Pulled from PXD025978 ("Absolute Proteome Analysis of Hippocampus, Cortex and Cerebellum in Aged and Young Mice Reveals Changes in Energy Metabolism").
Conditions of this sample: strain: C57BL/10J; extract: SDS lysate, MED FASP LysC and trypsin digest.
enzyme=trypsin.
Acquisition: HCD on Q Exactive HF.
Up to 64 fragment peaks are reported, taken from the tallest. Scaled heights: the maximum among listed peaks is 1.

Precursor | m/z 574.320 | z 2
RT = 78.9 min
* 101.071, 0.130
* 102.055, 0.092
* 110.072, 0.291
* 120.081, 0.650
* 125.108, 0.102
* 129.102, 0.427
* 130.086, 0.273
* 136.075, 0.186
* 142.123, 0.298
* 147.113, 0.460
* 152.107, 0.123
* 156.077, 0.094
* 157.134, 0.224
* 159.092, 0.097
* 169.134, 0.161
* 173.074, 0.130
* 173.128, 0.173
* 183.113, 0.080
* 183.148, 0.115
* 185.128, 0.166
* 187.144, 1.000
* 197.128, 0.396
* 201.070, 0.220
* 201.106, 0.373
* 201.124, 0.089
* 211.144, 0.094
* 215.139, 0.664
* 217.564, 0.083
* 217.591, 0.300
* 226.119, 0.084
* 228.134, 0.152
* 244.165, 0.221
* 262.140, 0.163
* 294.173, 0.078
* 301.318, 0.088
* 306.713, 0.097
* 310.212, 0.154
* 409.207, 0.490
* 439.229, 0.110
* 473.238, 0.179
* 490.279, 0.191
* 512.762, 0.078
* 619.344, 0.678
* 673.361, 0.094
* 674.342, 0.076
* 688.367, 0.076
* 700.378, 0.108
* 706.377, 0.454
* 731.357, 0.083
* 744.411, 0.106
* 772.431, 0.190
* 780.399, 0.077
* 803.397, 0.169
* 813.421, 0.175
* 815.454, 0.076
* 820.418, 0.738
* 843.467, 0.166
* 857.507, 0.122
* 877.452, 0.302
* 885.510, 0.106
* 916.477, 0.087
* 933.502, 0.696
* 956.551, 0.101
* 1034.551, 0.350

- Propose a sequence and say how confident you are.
  LTLNSPIFDK 0.99

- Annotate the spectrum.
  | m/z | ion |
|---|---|
| 120.081 | imm. F |
| 129.102 | y1-H2O |
| 130.086 | y1-NH3 |
| 147.113 | y1 |
| 183.148 | int PI-CO |
| 187.144 | a2 |
| 197.128 | b2-H2O |
| 211.144 | int PI |
| 215.139 | b2 |
| 228.134 | int LN |
| 262.140 | y2 |
| 310.212 | b3-H2O |
| 409.207 | y3 |
| 473.238 | int PIFD |
| 619.344 | y5 |
| 688.367 | y6-H2O |
| 706.377 | y6 |
| 803.397 | y7-NH3 |
| 820.418 | y7 |
| 916.477 | y8-NH3 |
| 933.502 | y8 |
| 1034.551 | y9 |